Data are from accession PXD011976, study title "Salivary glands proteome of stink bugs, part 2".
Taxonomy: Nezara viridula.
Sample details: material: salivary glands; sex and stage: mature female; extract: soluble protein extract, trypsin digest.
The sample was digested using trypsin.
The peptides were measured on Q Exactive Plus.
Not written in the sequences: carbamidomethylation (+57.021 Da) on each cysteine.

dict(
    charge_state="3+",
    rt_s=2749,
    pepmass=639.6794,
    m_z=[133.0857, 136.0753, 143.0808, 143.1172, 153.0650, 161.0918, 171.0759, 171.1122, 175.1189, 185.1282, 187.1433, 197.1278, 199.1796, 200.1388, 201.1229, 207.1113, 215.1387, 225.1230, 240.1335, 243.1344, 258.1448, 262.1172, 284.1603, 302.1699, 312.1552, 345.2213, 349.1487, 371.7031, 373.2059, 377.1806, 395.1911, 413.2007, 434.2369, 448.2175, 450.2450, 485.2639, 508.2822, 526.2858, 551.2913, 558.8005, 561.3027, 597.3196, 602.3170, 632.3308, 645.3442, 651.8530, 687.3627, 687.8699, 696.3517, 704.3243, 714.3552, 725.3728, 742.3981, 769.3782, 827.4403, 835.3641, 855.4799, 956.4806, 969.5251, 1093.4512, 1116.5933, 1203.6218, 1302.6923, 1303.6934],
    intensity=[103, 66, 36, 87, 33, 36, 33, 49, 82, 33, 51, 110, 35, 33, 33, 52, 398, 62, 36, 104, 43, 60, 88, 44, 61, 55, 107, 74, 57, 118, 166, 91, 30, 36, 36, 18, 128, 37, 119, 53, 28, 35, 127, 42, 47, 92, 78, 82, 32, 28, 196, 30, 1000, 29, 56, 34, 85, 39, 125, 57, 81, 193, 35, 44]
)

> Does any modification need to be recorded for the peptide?
The answer is no.

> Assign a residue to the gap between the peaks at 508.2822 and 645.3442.
The separation is 137.0620, consistent with histidine (H) at residue mass 137.0589.

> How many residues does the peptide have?
Residue count: 17.

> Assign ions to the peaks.
y_6 742.3981 | a_2 215.1387 | y_10 1203.6218 | y_4 508.2822 | y_10²⁺ 602.3170 | y_8 969.5251 | SFN internal 349.1487 | b_2 243.1344 | y_11²⁺ 651.8530 | b_4-H2O 413.2007 | AV-CO internal 143.1172 | y_7 855.4799 | y_12²⁺+i 687.8699 | y_1 175.1189 | y_9 1116.5933 | y_12²⁺ 687.3627 | y_6²⁺ 371.7031 | Imm-Y 136.0753 | b_2-H2O 225.1230 | b_3-H2O 312.1552 | FN internal 262.1172 | STLA internal 373.2059 | y_3 345.2213 | y_9²⁺ 558.8005 | AV internal 171.1122 | y_5 645.3442 | y_11+i 1303.6934 | a_3 302.1699 | AVS internal 258.1448 | b_5-H2O 526.2858 | AVS-H2O internal 240.1335 | VSFN internal 448.2175 | y_11 1302.6923 | b_6-H2O 597.3196 | LA internal 185.1282 | LS internal 201.1229 | y_6-NH3 725.3728 | y_8²⁺ 485.2639

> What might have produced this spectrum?
ELSTLAVSFNIPHYAVR
Estimated probability: 0.99
Likely interfering peptide: MKLESDMEELYTQFR (3+, m/z 640.63): y_3 450.2450 | y_4 551.2913 | b_6 704.3243 | y_5 714.3552 | y_6 827.4403 | b_7 835.3641 | y_7 956.4806 | b_9 1093.4512